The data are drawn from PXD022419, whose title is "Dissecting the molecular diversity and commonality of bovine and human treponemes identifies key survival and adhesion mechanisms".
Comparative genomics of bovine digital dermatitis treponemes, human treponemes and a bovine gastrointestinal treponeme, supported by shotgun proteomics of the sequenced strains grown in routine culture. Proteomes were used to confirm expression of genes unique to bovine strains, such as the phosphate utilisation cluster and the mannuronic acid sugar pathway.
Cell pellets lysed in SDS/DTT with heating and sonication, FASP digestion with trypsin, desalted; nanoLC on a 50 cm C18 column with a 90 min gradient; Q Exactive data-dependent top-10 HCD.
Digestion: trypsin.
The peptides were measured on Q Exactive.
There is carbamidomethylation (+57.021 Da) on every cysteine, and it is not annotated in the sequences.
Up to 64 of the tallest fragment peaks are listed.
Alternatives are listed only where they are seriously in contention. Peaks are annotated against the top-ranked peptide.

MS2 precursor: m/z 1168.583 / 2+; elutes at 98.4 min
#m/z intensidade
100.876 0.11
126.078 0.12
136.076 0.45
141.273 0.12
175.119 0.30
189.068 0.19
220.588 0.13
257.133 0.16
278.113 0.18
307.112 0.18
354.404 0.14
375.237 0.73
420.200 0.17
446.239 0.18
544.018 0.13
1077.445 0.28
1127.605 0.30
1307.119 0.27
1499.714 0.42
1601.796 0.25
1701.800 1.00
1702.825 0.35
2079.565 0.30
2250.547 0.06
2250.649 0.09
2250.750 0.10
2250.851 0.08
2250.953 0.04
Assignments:
175.119 y1
375.237 y3
1127.605 y9
1499.714 y13
1701.800 y15
189.068 b2
136.076 immonium Y
Best candidate: GMLGYITTGEADLTYLFDSIR
How sure: strong, 90%
Chemical formula: C105H162N24O34S | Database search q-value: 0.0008 | Source protein: Uncharacterized protein (HMPREF9195_00511, A0AA87TFP7)